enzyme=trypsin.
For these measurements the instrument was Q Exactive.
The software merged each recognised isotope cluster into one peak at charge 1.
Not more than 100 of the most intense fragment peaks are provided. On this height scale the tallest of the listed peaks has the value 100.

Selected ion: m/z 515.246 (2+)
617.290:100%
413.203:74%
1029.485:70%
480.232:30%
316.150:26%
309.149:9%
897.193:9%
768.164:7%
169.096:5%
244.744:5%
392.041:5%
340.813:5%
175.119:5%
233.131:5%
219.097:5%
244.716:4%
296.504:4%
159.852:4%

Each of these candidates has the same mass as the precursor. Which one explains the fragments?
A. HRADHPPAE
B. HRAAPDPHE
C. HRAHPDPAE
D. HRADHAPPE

It's A: HRADHPPAE. Matches among the b and y ions: 6 for A, 0 for B, 2 for C and 4 for D.

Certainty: very high
Peak annotations: 169.096 internal PA, 219.097 y2+, 309.149 b5++, 316.150 y3+, 413.203 y4+, 480.232 b4+, 617.290 b5+, 1029.485 precursor+